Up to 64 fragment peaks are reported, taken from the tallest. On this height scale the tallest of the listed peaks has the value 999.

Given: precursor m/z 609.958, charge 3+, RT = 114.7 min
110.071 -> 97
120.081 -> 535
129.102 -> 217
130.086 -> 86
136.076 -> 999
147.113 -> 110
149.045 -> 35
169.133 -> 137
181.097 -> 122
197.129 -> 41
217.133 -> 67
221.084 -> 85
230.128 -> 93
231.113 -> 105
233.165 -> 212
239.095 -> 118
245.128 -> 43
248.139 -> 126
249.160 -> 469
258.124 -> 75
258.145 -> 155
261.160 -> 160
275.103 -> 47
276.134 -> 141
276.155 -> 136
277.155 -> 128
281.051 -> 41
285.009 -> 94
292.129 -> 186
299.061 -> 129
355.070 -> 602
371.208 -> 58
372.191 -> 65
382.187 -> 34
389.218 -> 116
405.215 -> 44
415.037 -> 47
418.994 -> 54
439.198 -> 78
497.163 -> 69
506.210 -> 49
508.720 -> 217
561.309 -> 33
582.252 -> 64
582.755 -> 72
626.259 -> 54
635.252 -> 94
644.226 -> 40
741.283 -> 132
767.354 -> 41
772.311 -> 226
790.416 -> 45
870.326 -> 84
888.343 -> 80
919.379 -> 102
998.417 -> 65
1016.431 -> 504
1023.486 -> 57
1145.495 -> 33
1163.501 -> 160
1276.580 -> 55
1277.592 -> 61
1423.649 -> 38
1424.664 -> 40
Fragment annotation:
  147.113 y1 +K
  276.155 y2 +E
  506.210 y4 +DD
  635.252 y5 +E
  772.311 y6 +H
  919.379 y7 +F
  1016.431 y8 +P
  508.720 y8^2
  1163.501 y9 +F
  582.252 y9^2
  1276.580 y10 +L
  1423.649 y11 +F
  277.155 b2 +IY
  405.215 b3 +Q
  129.102 y1-18
  130.086 y1-17
  258.145 y2-18
  998.417 y8-18
  1145.495 y9-18
  767.354 y12-18^2
  249.160 a2
  217.133 internal-FP-28
  233.165 internal-FL-28
  245.128 internal-FP
  248.139 internal-QF-28
  261.160 internal-FL
  276.134 internal-QF
  292.129 internal-YQ
  382.187 internal-PFH
  389.218 internal-QFL
  439.198 internal-YQF
  497.163 internal-HEDD
  626.259 internal-PFHED
  741.283 internal-PFHEDD
  110.071 H immonium
  120.081 F immonium
  136.076 Y immonium
  582.755 y9^2+i
  1277.592 y10+i
  1424.664 y11+i
Peptide: IYQFLFPFHEDDEK
Match confidence: 0.99
Mods: none; Formula: C88H118N18O25; Theoretical neutral mass: 1826.8516 Da; Explained intensity: 73%; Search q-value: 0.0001; Observed mass: 1826.852 Da

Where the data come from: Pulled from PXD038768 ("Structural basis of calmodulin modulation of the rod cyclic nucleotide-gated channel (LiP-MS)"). The biological source of the sample is Bos taurus. Limited proteolysis coupled to mass spectrometry (LiP-MS) was used to map structural changes in the rod cyclic nucleotide-gated channel when it binds calmodulin, directly in native bovine rod outer segment membranes. Membrane suspensions were incubated with increasing amounts of calmodulin (0-3 ug) and briefly digested with proteinase K (LiP), or mock-treated with water as trypsin-only controls, in quadruplicates. For digestion, trypsin was used. Acquired on Orbitrap Exploris 480 with HCD.